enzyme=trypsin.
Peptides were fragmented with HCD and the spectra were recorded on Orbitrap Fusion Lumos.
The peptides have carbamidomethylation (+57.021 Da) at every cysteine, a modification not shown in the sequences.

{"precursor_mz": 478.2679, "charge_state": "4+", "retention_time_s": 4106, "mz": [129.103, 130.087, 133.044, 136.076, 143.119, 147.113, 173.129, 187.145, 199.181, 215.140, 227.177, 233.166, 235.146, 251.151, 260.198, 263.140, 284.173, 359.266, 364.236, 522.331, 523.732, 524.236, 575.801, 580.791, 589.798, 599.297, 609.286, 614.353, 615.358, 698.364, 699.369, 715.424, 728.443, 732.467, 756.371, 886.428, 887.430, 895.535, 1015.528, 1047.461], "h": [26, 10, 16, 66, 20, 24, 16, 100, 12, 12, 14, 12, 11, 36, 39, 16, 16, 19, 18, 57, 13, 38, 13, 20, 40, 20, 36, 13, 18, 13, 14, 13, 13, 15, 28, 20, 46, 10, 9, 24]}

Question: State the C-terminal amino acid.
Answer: Lysine [K].

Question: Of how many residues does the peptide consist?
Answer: The peptide has 16 residues.

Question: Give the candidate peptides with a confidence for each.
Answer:
#1 IHIGSSYEKYPLYVLK (almost certain, 99%)

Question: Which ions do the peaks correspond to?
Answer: 129.103 y1-H2O, 130.087 y1-NH3, 136.076 Y immonium, 147.113 y1, 235.146 internal YV-CO, 251.151 b2, 260.198 y2, 263.140 internal YV, 359.266 y3, 364.236 b3, 522.331 y4, 580.791 b10-H2O(2+), 589.798 b10(2+), 732.467 y6, 887.430 b8, 895.535 y7, 1015.528 b9

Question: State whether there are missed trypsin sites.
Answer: 1 skipped, after K9.